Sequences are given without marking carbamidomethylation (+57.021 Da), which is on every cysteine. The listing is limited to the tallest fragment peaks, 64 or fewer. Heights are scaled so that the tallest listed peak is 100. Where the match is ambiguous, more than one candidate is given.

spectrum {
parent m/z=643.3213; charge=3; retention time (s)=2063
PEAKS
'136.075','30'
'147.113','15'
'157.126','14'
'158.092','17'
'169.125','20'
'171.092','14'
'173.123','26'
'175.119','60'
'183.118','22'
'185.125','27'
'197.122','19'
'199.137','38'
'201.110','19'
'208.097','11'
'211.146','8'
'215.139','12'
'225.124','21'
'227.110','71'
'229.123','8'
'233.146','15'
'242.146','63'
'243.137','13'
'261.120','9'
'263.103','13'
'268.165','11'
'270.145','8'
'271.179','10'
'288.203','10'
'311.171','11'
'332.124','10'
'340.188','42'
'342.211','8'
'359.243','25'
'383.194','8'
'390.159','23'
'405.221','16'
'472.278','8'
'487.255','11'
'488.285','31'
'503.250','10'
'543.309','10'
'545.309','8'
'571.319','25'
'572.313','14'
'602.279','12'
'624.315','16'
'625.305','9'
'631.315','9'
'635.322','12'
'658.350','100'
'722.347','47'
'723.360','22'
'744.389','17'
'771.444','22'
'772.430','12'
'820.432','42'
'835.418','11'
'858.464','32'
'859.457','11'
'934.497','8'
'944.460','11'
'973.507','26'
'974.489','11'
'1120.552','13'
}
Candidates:
1. LQYPELFDSLSM[+15.9949]EALR, confident
Mods: oxidation on M12
Formula: C86H134N20O28S
Backbone bonds with an ion: 11 of 15
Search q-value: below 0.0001
Protein's organism: Mus musculus
Observed mass: 1926.942 Da
Order not shown by the fragments: L1-Q2, P4-E5, F7-S9
Peak labels:
mz,ion
175.119,y1
288.203,y2
359.243,y3
488.285,y4
635.322,y5
722.347,y6
835.418,y7
242.146,b2
405.221,b3
631.315,b5
744.389,b6
158.092,y1-NH3
271.179,y2-NH3
342.211,y3-NH3
571.319,y5-CH4SO
658.350,y6-CH4SO
858.464,y8-CH4SO
225.124,b2-NH3
340.188,internal PEL
487.255,internal PELF
503.250,internal YPEL
602.279,internal PELFD
136.075,immonium Y

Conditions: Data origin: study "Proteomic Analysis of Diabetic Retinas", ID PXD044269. Biological source: Mus musculus. Conditions of this sample: strain: C57BL/6J; material: retina; extract: global proteome (no glycan enrichment). Proteins were proteolysed with trypsin. MS/MS acquired on LTQ Orbitrap Velos.